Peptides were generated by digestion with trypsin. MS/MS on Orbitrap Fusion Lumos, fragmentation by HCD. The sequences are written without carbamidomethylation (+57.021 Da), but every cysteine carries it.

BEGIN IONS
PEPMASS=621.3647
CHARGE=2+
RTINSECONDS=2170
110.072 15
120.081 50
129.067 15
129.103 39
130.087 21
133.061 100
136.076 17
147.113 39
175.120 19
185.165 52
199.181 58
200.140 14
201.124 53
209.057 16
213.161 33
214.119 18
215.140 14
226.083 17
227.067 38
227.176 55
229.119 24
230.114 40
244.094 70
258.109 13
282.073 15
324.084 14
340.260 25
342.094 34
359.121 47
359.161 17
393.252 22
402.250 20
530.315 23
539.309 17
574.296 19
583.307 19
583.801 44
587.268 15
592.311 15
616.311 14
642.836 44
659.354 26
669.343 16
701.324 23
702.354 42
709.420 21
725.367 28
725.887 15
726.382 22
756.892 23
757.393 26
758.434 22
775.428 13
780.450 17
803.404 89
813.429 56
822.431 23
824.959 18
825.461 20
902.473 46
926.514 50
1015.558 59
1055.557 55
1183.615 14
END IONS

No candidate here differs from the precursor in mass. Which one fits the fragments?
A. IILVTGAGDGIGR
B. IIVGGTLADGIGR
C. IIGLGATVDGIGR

Choose A, IILVTGAGDGIGR. Matched b and y ions by option: 9 for A, 4 for B and 4 for C.

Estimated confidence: 99%
What each peak is:
y(1)	175.120
y(4)	402.250
y(6)	574.296
y(8)	702.354
y(9)	803.404
y(10)	902.473
y(11)	1015.558
b(2)	227.176
b(3)	340.260
a(2)	199.181
TGA internal	230.114
AGD internal	244.094